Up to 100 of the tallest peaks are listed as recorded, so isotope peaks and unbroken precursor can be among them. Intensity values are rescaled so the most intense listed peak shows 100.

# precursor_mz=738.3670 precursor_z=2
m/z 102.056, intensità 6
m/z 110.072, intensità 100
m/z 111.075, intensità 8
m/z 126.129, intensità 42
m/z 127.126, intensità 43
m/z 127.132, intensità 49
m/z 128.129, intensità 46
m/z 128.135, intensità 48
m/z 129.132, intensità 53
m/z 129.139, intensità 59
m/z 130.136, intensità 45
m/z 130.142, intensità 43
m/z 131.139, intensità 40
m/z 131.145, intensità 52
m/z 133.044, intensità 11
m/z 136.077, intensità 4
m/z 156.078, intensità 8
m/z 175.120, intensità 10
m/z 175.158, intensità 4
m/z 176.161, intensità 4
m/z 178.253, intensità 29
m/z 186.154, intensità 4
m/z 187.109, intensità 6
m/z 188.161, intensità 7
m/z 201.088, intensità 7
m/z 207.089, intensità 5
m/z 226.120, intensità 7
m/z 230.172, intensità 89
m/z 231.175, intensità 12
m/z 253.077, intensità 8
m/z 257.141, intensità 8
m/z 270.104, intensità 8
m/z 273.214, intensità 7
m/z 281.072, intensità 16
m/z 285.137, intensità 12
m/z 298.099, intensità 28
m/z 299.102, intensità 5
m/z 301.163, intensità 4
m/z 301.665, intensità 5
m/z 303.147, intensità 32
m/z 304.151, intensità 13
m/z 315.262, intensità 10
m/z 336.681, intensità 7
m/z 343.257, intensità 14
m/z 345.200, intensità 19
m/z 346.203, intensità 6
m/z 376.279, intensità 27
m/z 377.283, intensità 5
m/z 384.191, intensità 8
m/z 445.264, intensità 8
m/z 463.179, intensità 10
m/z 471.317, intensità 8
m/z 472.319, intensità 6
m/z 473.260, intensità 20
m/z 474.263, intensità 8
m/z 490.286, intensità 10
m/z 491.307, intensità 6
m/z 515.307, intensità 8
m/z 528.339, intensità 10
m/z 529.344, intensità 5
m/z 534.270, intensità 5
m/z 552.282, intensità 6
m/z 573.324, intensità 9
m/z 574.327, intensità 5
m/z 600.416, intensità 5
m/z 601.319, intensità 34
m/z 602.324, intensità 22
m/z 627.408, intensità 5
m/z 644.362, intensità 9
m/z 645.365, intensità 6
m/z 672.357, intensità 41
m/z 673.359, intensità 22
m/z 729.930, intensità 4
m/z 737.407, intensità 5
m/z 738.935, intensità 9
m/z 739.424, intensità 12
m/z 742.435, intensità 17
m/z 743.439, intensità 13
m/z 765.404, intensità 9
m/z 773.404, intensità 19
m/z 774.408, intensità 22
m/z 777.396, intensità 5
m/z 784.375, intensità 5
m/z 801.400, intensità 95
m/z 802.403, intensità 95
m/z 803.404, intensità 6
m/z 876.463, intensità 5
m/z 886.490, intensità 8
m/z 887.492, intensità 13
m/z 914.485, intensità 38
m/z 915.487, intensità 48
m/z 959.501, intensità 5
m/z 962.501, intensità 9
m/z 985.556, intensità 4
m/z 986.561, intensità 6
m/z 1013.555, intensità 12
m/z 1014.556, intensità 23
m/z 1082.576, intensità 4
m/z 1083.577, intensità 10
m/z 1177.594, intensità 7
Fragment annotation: 303.147: y2 +HF, 463.179: y3 +C[Carbamidomethyl], 345.200: b1 +[TMT6plex]-D, 473.260: b2 +Q, 601.319: b3 +Q, 672.357: b4 +A, 801.400: b5 +E, 914.485: b6 +L, 1013.555: b7 +V, 285.137: y2-H2O, 784.375: b5-NH3, 445.264: a2, 573.324: a3, 644.362: a4, 773.404: a5, 886.490: a6, 985.556: a7, 102.056: E immonium, 110.072: H immonium, 133.044: C(cam) immonium, 230.172: tag ion, 126.129: tag reporter, 127.126: tag reporter, 127.132: tag reporter, 128.129: tag reporter, 128.135: tag reporter, 129.132: tag reporter, 129.139: tag reporter, 130.136: tag reporter, 130.142: tag reporter, 131.139: tag reporter, 131.145: tag reporter, 111.075: H immonium isotope, 231.175: tag ion isotope, 304.151: y2 isotope, 346.203: b1 isotope, 474.263: b2 isotope, 574.327: a3 isotope, 602.324: b3 isotope, 645.365: a4 isotope, 673.359: b4 isotope, 802.403: b5 isotope, 803.404: b5 2nd isotope
Best hit: [TMT6plex]-DQQAELVC[Carbamidomethyl]HF - 99%
Formula: C61[13C]4H99N16[15N]O20S
Theoretical neutral mass: 1474.7078 Da
Precursor error: +7.9 ppm
Bonds covered: 8 of 9
From protein: 33 kDa chaperonin (hslO, B8FS68)
Protein positions: 265-274
Cleavage: one end was not made by the enzyme
Residues the ladder does not order: H9-F10

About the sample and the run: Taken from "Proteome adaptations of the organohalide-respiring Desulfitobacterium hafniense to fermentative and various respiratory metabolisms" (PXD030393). The sample was obtained from Desulfitobacterium hafniense DCB-2. Recorded for this sample: strain: DCB-2; material: cells; extract: OFF-Gel peptide fraction; fraction: 01. Protein cleavage by trypsin. The instrument in this experiment was Orbitrap Fusion Lumos; ions were fragmented by HCD.